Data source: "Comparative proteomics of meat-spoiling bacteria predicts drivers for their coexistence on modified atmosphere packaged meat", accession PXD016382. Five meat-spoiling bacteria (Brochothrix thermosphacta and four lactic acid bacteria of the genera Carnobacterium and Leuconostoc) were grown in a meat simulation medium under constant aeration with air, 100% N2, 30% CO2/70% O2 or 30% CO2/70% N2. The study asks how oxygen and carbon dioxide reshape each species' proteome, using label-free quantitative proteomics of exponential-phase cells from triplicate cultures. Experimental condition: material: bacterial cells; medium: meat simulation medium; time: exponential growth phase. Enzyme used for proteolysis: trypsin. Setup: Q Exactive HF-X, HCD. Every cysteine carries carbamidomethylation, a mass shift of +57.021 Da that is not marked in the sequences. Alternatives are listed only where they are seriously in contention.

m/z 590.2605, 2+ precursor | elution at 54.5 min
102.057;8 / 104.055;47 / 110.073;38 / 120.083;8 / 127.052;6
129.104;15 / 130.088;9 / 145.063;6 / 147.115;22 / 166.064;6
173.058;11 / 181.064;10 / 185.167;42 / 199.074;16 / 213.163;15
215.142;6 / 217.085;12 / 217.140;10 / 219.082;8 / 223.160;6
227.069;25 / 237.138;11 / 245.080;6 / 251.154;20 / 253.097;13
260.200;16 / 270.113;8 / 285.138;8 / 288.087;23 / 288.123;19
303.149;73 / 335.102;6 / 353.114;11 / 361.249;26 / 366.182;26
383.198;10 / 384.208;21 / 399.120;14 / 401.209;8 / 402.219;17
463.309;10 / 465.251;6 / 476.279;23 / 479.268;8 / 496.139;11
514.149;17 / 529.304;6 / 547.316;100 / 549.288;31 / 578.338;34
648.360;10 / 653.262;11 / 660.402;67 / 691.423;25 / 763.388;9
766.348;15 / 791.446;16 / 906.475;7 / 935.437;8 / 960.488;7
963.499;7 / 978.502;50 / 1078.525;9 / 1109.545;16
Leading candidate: EDGDDVFVHF, probability 99%
Modifications: none | Calculated mass: 1178.4880 Da | Precursor error: +15.6 ppm | Intensity explained: 28% | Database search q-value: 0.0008 | From protein: Cold-shock protein (cspC, A0A1D2KNC0) | Position in protein: 21-30 | Protein's organism: Brochothrix thermosphacta | Measured neutral mass: 1178.506 Da | Termini: one end was not made by the enzyme | Residues whose order the peaks leave open: E1-D2, G3-D4, H9-F10
Peak labels: 303.149 is y2, 402.219 is y3, 549.288 is y4, 648.360 is y5, 763.388 is y6, 935.437 is y8, 245.080 is b2, 285.138 is y2-H2O, 384.208 is y3-H2O, 227.069 is b2-H2O, 399.120 is b4-H2O, 514.149 is b5-H2O, 102.057 is a1, 217.085 is a2, 288.087 is internal DGD, 110.073 is immonium H, 120.083 is immonium F